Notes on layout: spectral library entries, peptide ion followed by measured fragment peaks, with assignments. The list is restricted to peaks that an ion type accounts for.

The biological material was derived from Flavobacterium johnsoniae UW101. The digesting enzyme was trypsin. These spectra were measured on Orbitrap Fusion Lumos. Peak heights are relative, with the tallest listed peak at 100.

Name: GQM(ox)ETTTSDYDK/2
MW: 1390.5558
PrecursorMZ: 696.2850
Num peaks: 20
129.102 26 y1-H2O
147.113 22 y1
169.060 32 b2-NH3
186.087 87 b2
259.074 16 internal-M(ox)E-H2O
262.140 33 y2
277.085 36 internal-M(ox)E
316.096 20 b3-NH3
333.123 22 b3
425.204 38 y3
540.230 16 y4
627.263 30 y5
646.246 12 b6-H2O
728.311 51 y6
829.357 73 y7
930.405 100 y8
1041.442 13 y9-H2O
1059.448 60 y9
1142.483 29 y10-CH4SO
1206.477 35 y10
Conf.: high

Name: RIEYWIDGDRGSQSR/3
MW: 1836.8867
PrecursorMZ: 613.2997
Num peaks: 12
175.118 9 y1
345.684 13 y6²⁺
431.709 100 y8²⁺
534.261 10 y5
562.294 9 b4
607.292 14 precursor-H2O³⁺
607.627 18 precursor-NH3³⁺
720.333 8 y12²⁺
748.373 17 b5
784.851 12 y13²⁺
960.401 13 y9-NH3
976.484 35 b7
Conf.: high

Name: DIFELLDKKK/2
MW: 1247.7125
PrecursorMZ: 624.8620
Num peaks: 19
120.080 67 immonium F
129.102 27 y1-H2O
147.112 23 y1
201.123 100 a2
229.117 29 b2
244.128 9 internal-DK
249.122 13 internal-FE-CO
257.197 8 y2-H2O
275.206 11 y2
277.117 18 internal-FE
376.184 13 b3
390.201 8 internal-IFE
403.303 11 y3
505.226 9 b4
510.807 21 y8²⁺
631.411 15 y5
744.496 39 y6
873.536 27 y7
1020.607 39 y8
Conf.: high

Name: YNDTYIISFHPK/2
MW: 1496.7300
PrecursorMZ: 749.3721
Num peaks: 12
136.076 100 immonium Y
244.165 40 y2
261.088 17 b2-NH3
381.224 25 y3
393.140 17 b3
476.177 18 b4-H2O
615.327 28 y5
728.410 43 y6
841.494 45 y7
1004.556 29 y8
1220.630 24 y10
1221.631 25 y10 13C
Conf.: high

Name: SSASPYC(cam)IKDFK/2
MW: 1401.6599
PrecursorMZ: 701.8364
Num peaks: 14
129.102 100 y1-H2O
130.086 18 y1-NH3
136.075 25 immonium Y
147.112 55 y1
175.071 33 b2
185.092 19 internal-SP
228.098 42 b3-H2O
246.109 25 b3
294.181 80 y2
409.208 31 y3
535.776 19 y8²⁺
973.482 28 y7
1070.534 79 y8
1109.488 26 b10
Conf.: high